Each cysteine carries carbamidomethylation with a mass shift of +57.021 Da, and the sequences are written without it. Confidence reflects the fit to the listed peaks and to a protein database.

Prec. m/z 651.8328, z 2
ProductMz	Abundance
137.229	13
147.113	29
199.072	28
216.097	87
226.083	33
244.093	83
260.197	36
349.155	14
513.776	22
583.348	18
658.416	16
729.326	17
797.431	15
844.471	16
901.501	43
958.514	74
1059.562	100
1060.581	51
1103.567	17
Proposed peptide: unidentified
Precursor neutral mass: 1301.651 Da

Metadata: Organisms in this study: Ramazzottius varieornatus and Hypsibius exemplaris. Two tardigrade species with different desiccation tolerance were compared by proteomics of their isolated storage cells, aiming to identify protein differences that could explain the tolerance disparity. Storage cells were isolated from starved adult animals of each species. Conditions of this sample: material: storage cells; treatment: starved 48 h. Enzyme used for proteolysis: trypsin. MS/MS on Orbitrap Exploris 480, fragmentation by HCD.